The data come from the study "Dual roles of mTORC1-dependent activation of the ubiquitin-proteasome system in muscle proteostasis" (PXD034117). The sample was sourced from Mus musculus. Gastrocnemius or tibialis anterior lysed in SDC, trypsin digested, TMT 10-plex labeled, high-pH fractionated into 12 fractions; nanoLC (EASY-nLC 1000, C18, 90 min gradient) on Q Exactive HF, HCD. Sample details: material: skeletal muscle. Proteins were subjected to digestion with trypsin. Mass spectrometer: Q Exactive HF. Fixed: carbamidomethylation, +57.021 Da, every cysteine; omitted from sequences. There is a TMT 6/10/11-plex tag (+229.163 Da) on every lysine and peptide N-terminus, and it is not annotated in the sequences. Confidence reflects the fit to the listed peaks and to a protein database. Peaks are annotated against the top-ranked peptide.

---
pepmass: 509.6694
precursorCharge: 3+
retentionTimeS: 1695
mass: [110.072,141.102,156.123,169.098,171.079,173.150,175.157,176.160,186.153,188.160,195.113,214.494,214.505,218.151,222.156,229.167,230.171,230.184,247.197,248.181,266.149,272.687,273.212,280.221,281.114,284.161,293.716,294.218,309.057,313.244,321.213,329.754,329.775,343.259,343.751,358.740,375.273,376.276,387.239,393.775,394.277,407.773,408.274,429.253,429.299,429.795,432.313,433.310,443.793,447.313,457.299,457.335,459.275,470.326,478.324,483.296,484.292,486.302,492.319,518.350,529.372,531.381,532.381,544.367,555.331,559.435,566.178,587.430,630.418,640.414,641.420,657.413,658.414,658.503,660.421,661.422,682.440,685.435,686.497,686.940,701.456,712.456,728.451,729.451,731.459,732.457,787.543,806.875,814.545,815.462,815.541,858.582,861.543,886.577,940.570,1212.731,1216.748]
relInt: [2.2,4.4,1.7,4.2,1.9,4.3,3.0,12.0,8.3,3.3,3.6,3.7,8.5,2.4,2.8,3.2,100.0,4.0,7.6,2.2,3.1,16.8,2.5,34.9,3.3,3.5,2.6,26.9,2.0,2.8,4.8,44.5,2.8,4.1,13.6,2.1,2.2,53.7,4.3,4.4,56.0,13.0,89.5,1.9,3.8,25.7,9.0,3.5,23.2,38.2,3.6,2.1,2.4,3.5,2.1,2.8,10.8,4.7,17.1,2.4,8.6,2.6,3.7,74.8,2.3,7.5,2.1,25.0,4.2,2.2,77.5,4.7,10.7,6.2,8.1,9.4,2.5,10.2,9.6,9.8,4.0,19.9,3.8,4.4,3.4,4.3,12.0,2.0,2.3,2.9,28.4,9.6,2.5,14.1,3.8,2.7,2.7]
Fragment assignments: 141.102 internal AP-28, 169.098 internal AP, 195.113 internal PP, 230.171 tag ion, 266.149 internal APP, 272.687 y(3)^2, 294.218 b(1)^2, 321.213 y(4)^2, 343.751 b(2)^2, 376.276 y(1), 408.274 b(3)^2, 443.793 b(4)^2, 447.313 y(2), 492.319 b(5)^2, 544.367 y(3), 559.435 a(1), 587.430 b(1), 641.420 y(4), 658.503 a(2), 686.497 b(2), 712.456 y(5), 787.543 a(3), 815.541 b(3), 858.582 a(4), 886.577 b(4), 940.570 y(7)
Top hit: KVEAPPAK - 0.99
Molecular formula: C62[13C]12H126N13[15N]3O17; Monoisotopic mass: 1525.9800 Da; Bond coverage: 7 of 7; Source protein: Titin (Ttn, A2ASS6); Residues: 10956-10963; Observed mass: 1525.986 Da